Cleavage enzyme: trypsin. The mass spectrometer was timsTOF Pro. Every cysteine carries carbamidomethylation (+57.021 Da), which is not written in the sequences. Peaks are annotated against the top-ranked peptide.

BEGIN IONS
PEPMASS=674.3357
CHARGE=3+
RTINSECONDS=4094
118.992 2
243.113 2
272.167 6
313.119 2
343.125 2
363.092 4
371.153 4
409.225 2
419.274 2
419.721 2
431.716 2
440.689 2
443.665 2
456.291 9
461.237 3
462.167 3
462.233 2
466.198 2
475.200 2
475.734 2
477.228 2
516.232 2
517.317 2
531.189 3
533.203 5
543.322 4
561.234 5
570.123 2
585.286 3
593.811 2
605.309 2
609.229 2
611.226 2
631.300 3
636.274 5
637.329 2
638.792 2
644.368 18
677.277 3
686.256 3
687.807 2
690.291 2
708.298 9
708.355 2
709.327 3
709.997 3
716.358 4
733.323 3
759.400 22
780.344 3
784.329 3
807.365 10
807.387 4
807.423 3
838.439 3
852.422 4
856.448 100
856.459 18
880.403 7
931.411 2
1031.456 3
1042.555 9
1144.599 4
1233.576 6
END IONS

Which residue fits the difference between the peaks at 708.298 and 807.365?
The observed gap, 99.067, agrees with the residue mass of valine (V), 99.068.

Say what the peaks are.
272.17 is y2 +PR | 456.29 is y4 +AI | 543.32 is y5 +S | 644.37 is y6 +T | 759.40 is y7 +D | 856.45 is y8 +P | 1042.56 is y10 +SV | 461.24 is b4 | 708.30 is b6 +SC | 807.37 is b7 +V | 838.44 is y8-H2O | 419.72 is y8-H2O 2+ | 690.29 is b6-H2O | 363.09 is DSC internal | 585.29 is PDTSAI internal

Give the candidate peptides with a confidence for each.
- VFVDSCVATSVPDTSAIPR - firm

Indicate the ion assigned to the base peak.
The annotation at m/z 856.448 is y8, which stands for the last 8 residues (PDTSAIPR), charge 1+.

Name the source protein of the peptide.
Zona pellucida sperm-binding protein 3 (A0A8C1UIA4, Cyprinus carpio), residues 302 to 320 (other genes whose proteins hold it: 4).

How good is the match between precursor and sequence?
That is an error of -4.1 ppm, since the calculated m/z is 674.3385.